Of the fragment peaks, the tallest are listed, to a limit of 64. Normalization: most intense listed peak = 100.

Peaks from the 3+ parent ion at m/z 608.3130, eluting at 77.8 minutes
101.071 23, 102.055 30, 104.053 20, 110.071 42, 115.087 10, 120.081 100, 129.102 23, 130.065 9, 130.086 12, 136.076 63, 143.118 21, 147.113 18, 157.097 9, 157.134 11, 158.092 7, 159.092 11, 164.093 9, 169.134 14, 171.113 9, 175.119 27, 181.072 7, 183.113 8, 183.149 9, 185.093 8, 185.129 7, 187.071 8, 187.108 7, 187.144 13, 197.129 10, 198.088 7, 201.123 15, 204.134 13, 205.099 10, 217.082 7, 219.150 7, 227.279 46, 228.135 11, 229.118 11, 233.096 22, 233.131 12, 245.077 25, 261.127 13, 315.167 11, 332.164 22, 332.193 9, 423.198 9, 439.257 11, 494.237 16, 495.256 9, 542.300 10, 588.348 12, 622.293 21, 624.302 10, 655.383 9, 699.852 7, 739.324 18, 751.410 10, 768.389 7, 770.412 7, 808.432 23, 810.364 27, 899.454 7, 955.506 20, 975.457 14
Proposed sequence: [+43.0058]-HELAQLLGFENYAFK
Confidence in the match: tentative
Observed mass: 1821.917 Da
Fragment assignments: y1 at 147.113; y3++ at 183.113; y8 at 975.457; b1 at 181.072; b3 at 423.198; b4 at 494.237; b5 at 622.293; y1-H2O at 129.102; y1-NH3 at 130.086; immonium Q at 101.071; immonium E at 102.055; immonium H at 110.071; immonium F at 120.081; immonium Y at 136.076

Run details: Proteins were cut into peptides with trypsin. Fragmentation method: HCD.